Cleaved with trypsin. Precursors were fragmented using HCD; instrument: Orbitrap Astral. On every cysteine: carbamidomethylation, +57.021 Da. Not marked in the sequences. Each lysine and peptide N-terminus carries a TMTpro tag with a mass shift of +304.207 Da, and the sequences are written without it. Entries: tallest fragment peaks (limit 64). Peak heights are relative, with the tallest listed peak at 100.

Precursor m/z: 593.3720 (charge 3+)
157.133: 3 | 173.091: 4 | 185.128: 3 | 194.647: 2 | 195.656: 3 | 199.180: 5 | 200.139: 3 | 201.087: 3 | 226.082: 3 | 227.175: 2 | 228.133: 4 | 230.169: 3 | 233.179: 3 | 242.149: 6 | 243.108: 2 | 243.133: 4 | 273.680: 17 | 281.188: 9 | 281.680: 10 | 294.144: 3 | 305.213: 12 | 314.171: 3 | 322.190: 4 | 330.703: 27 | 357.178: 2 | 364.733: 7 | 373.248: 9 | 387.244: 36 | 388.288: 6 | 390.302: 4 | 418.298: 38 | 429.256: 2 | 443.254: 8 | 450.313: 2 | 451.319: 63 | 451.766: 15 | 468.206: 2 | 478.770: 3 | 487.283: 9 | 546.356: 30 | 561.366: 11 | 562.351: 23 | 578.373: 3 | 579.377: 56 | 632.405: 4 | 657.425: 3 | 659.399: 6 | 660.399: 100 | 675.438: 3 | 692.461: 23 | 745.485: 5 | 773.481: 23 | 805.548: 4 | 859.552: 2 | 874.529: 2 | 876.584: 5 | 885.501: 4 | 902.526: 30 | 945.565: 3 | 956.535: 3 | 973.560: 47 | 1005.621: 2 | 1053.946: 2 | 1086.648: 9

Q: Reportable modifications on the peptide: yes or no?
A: No, none.

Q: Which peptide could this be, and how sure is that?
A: IQNLEALLQK [0.99]

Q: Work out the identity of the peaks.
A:
660.399 → b3
451.319 → y1
579.377 → y2
973.560 → b6
418.298 → b1
902.526 → b5
546.356 → b2
562.351 → y2-NH3
773.481 → b4
692.461 → y3
305.213 → intact tag
561.366 → y2-H2O
281.680 → y2-NH3(2+)
1086.648 → b7
242.149 → int(LQ)
199.180 → int(LL-CO)
745.485 → a4
876.584 → y5
632.405 → a3
228.133 → int(NL)
243.133 → int(LE)
390.302 → a1
885.501 → b5-NH3
173.091 → int(EA-CO)
805.548 → y4
157.133 → int(AL-CO)
314.171 → int(LEA)
956.535 → b6-NH3
675.438 → y3-NH3
945.565 → a6
201.087 → int(EA)
200.139 → int(NL-CO)
185.128 → int(AL)
357.178 → int(NLE)
227.175 → int(LL)
874.529 → a5
1005.621 → y6
859.552 → y5-NH3
243.108 → int(QN)

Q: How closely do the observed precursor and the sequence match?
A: Computed m/z 593.3726, giving -1.0 ppm error.

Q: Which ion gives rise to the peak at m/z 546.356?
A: Identity of m/z 546.356: b2 - the first 2 residues (IQ), charge 1+.

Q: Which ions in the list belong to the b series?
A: b1, b2, b3, b4, b5, b6 and b7.